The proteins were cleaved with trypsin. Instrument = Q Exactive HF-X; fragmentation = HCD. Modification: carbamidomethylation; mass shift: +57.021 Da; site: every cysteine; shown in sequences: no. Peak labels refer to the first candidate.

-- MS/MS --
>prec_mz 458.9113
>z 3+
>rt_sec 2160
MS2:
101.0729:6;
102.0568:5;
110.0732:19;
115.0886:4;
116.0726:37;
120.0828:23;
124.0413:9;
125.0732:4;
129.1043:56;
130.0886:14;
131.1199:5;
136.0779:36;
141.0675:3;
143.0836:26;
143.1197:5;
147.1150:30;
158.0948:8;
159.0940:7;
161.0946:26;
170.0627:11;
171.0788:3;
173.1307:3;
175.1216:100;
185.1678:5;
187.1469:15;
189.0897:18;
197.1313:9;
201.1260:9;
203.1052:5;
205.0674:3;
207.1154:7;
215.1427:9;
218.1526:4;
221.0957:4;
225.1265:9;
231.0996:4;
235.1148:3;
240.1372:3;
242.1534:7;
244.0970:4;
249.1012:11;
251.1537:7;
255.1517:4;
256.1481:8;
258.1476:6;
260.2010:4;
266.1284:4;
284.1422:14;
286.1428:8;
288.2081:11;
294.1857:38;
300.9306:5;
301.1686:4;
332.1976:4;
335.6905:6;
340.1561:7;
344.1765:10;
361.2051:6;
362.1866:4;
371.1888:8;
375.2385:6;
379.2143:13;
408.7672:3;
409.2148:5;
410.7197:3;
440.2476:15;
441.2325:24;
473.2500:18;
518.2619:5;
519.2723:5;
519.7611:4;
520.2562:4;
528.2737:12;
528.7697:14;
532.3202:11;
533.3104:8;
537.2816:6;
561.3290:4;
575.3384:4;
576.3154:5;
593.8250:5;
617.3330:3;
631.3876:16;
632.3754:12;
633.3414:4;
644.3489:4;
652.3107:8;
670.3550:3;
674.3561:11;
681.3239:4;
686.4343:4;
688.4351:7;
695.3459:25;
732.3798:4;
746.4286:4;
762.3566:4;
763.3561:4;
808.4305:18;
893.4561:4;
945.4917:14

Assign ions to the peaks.
147.12 y1 +K | 294.19 y2 +F | 409.21 y3 +D | 695.35 y6 +GTQ | 808.43 y7 +L | 945.49 y8 +H | 473.25 y8^2 | 537.28 y9^2 +Q | 593.83 y10^2 +I | 644.35 y11^2 +T | 189.09 b2 +ST | 129.10 y1-H2O | 130.09 y1-NH3 | 528.27 y9-H2O^2 | 528.77 y9-NH3^2 | 171.08 b2-H2O | 161.09 a2 | 379.21 internal-IQH | 101.07 imm. Q | 110.07 imm. H | 120.08 imm. F

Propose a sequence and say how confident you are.
STIQHLGTQDFK
Match confidence: secure

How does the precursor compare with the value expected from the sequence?
A theoretical m/z of 458.9053 puts the error at +13.2 ppm.